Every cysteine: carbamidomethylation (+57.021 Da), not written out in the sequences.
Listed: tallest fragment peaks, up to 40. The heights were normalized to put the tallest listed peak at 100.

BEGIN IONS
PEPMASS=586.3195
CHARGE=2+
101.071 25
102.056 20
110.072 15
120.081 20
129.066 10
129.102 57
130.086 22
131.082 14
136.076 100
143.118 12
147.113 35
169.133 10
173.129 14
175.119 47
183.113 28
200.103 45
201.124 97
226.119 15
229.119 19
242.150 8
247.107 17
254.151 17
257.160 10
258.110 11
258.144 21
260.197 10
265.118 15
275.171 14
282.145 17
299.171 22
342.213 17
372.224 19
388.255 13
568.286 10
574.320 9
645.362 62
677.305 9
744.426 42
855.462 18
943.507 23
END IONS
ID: EVAQVAGELQK - 99%
Molecular formula: C50H86N14O18
Monoisotopic mass: 1170.6245 Da
Precursor mass error: -0.0 ppm
Intensity explained: 59%
Cleavages seen: 7 of 10
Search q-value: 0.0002
Precursor neutral mass: 1170.624 Da
Residues whose order the peaks leave open: E1-V2, A3-Q4, G7-E8
Fragment assignments: a2 (201.124), y6 (645.362), y1-H2O (129.102), internal AQ (200.103), y7 (744.426), y1 (147.113), Imm-Q (101.071), internal VAQ (299.171), y1-NH3 (130.086), y2-NH3 (258.144), a1 (102.056), b2 (229.119), y8-NH3 (855.462), b3-H2O (282.145), y2 (275.171), y3 (388.255), internal AGE (258.110), y2-H2O (257.160), internal AG (129.066), y5 (574.320), internal LQ (242.150)

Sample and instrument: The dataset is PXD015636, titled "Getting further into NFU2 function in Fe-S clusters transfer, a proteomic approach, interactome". Source species: Arabidopsis thaliana. Protease for the digest: trypsin. The instrument was Q Exactive. Peaks come from MaxQuant's processed lists, in which most multiply charged fragments are given as 1+.